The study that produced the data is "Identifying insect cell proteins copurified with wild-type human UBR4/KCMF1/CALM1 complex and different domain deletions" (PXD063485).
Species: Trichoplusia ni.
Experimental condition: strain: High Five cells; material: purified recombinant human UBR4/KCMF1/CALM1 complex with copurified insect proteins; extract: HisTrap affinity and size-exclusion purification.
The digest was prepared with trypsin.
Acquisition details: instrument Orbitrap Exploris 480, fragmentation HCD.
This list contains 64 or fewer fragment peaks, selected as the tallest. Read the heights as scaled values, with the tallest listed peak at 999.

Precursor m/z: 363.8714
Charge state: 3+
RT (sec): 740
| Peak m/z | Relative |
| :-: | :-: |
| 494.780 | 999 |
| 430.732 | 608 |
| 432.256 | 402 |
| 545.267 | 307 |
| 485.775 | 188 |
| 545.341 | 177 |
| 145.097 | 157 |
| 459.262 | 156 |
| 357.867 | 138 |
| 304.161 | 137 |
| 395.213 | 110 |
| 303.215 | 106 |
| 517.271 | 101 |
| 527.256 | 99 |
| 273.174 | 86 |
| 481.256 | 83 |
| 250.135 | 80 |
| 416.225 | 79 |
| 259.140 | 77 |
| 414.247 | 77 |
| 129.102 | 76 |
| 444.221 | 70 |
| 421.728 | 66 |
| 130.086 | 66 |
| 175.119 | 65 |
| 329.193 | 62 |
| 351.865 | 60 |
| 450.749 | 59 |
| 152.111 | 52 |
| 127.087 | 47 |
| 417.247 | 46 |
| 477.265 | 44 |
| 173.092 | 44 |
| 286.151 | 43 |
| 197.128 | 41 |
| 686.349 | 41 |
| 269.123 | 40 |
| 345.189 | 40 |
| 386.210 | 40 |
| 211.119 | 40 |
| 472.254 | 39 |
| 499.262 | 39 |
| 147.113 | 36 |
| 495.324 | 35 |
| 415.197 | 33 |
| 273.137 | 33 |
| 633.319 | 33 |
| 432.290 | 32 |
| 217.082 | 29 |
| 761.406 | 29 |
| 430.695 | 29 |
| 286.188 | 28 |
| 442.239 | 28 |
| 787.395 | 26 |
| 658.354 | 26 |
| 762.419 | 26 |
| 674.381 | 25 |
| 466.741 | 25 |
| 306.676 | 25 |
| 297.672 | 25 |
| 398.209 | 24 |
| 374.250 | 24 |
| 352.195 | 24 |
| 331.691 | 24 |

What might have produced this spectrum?
TARSEIERK - very high

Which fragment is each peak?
[(129.102, "y1-18"), (130.086, "y1-17"), (145.097, "a2"), (147.113, "y1"), (152.111, "y2^2"), (173.092, "b2"), (217.082, "int SE"), (273.137, "b5^2"), (273.174, "y4^2"), (286.151, "int ER"), (286.188, "y2-17"), (303.215, "y2"), (329.193, "b3"), (357.867, "prec-18^3"), (414.247, "y3-18"), (416.225, "b4"), (432.256, "y3"), (444.221, "int ARSE"), (450.749, "y7-17^2"), (459.262, "y7^2"), (472.254, "b8^2"), (485.775, "y8-18^2"), (494.780, "y8^2"), (517.271, "a5"), (527.256, "b5-18"), (545.267, "b5"), (545.341, "y4"), (658.354, "b6"), (674.381, "y5"), (787.395, "b7")]

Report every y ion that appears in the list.
y1, y2, y3, y4, y5, y7 and y8.

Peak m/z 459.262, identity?
At m/z 459.262 the ion is y7^2, which denotes the last 7 residues (RSEIERK), charge 2+.